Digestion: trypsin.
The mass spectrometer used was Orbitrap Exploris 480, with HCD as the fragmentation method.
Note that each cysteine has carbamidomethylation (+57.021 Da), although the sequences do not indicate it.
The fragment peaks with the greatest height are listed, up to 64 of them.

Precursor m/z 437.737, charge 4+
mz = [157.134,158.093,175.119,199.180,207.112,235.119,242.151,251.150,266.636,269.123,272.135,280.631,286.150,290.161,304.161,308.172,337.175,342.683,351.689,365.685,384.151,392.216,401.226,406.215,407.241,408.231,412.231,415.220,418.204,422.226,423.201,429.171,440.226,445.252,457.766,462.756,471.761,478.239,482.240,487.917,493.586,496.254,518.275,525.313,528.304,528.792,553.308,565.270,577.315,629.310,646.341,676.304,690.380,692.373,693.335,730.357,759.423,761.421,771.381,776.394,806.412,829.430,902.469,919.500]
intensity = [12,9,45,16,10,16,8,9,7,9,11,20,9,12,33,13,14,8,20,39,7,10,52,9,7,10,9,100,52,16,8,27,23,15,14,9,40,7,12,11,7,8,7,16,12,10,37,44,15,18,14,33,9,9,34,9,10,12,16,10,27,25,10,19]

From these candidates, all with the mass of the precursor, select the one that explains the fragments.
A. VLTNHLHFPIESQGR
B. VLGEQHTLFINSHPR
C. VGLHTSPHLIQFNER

Final answer: C, VGLHTSPHLIQFNER.

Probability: 99%
Identified fragments: 158.093 = y_1-NH3 | 175.119 = y_1 | 235.119 = PH internal | 242.151 = IQ internal | 251.150 = LH internal | 286.150 = y_2-H2O | 304.161 = y_2 | 308.172 = GLH internal | 406.215 = b_8-H2O^2 | 407.241 = b_4 | 415.220 = b_8^2 | 418.204 = y_3 | 423.201 = HTSP internal | 462.756 = b_9-H2O^2 | 471.761 = b_9^2 | 493.586 = y_12^3 | 528.304 = b_10^2 | 565.270 = y_4 | 577.315 = y_9^2 | 676.304 = y_5-NH3 | 692.373 = b_7 | 693.335 = y_5 | 806.412 = y_6 | 829.430 = b_8 | 902.469 = y_7-NH3 | 919.500 = y_7